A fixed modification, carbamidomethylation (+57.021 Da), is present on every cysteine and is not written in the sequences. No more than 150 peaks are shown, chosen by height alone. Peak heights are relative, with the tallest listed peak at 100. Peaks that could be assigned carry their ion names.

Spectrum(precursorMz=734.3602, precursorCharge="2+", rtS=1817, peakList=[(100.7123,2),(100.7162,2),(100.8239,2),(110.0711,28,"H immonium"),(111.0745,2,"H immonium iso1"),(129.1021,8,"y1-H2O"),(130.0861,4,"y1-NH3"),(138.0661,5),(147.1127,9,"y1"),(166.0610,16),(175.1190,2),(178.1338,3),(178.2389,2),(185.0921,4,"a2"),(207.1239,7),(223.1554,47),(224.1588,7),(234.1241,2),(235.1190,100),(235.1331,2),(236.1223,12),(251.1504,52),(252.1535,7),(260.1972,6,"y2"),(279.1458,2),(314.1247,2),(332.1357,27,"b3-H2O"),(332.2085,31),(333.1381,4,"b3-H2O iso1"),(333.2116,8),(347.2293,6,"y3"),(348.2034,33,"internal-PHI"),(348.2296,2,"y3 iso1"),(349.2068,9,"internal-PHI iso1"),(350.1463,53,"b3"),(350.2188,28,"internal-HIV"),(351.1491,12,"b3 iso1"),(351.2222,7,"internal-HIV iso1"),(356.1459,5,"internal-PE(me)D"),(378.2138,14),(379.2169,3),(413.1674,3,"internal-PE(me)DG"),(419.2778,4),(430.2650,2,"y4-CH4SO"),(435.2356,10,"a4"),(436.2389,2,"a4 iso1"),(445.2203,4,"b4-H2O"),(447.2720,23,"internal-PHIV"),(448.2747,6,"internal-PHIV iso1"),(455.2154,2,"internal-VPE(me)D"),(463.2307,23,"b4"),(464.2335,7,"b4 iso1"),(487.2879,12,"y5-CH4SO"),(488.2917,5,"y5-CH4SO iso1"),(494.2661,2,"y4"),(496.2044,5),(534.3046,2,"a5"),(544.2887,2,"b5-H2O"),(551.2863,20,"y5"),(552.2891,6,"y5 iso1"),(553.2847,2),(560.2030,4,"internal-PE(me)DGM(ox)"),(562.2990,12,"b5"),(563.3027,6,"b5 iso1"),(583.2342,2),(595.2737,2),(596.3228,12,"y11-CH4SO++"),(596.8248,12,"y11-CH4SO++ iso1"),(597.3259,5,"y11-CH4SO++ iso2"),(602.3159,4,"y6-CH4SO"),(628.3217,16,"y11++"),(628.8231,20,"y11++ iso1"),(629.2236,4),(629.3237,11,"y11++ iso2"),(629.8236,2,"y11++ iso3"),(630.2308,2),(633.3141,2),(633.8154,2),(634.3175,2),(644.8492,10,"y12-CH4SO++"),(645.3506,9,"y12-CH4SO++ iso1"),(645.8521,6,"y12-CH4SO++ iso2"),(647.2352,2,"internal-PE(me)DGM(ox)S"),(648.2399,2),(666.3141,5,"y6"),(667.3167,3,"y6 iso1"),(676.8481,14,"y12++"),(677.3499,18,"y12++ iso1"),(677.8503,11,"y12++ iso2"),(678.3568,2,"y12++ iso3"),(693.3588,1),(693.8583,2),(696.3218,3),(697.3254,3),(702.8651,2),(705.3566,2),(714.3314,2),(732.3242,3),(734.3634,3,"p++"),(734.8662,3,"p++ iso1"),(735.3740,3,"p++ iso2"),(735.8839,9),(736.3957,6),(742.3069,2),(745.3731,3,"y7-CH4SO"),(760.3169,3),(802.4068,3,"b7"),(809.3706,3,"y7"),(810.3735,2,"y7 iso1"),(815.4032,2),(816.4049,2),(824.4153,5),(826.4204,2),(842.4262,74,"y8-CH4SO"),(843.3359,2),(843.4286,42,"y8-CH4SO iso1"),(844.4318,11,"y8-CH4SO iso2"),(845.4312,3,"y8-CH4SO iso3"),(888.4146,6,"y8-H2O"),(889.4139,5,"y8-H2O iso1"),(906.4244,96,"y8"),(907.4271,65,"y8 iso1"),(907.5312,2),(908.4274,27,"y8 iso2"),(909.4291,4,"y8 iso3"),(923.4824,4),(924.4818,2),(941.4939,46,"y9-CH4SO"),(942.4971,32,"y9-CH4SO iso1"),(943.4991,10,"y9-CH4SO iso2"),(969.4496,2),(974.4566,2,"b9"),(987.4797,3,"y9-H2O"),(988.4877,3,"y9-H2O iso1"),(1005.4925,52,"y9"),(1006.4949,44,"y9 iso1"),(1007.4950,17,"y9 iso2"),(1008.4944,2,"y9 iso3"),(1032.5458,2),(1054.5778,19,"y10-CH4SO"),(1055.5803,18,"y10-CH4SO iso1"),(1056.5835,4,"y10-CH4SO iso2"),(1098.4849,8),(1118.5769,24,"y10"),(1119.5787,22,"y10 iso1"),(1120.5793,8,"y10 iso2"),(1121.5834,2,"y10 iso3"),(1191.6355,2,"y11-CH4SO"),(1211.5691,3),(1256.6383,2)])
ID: DPHIVPE(me)DGM(ox)SLK 90%
PTMs: methylation on E7 and oxidation on M10
Precursor error: -1.1 ppm
Matched intensity: 74%
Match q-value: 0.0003
Neutral mass: 1466.706 Da
Residues the ladder does not order: none

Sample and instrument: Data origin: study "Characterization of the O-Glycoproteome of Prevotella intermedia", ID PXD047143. Taxonomy: Prevotella intermedia ATCC 25611 = DSM 20706. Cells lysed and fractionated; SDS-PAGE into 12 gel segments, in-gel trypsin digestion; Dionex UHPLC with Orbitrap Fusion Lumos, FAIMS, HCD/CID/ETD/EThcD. Recorded for this sample: strain: ATCC 25611. The protein sample was treated with trypsin for digestion. Acquisition details: instrument Orbitrap Fusion Lumos, fragmentation HCD.